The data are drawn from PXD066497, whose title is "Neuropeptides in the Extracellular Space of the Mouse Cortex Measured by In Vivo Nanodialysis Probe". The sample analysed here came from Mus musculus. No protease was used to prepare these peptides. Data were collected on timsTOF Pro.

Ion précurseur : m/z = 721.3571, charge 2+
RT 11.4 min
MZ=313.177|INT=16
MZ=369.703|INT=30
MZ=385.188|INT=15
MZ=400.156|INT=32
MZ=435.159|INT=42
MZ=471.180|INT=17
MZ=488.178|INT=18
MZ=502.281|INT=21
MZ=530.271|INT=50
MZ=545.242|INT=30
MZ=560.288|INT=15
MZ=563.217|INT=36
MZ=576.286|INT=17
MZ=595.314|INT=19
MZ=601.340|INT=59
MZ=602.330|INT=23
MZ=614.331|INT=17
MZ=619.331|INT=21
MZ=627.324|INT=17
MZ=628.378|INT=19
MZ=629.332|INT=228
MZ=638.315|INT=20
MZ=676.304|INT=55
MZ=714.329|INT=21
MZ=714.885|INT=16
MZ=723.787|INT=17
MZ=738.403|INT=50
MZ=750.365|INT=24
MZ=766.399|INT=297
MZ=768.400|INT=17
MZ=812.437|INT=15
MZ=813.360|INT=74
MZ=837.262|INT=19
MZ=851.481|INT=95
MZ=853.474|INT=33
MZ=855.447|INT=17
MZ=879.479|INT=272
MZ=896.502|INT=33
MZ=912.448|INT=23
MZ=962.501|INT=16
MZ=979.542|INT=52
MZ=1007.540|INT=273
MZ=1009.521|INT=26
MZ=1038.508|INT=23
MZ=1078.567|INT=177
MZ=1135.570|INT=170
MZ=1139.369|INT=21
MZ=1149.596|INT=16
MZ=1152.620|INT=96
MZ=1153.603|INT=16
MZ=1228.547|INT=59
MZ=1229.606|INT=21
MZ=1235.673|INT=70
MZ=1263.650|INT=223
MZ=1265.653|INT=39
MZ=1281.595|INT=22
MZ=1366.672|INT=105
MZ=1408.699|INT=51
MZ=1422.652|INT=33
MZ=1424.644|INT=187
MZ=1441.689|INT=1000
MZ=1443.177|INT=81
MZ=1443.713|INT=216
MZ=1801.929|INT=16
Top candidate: MREIVHIQAGQCG
Confidence in the match: 0.50
Not ruled out: MREIVHLQAGQCG - 0.50
Mass alone cannot separate the I and L versions.
Precursor neutral mass: 1440.700 Da
Interpreted peaks (best match): [(435.159, "y(5)"), (563.217, "y(6)"), (676.304, "y(7)"), (813.360, "y(8)"), (912.448, "y(9)"), (530.271, "b(4)"), (629.332, "b(5)"), (766.399, "b(6)"), (879.479, "b(7)"), (1007.540, "b(8)"), (1078.567, "b(9)"), (1263.650, "b(11)"), (1366.672, "b(12)"), (400.156, "b(3)-NH3"), (601.340, "a(5)"), (738.403, "a(6)"), (851.481, "a(7)"), (979.542, "a(8)"), (1441.689, "p")]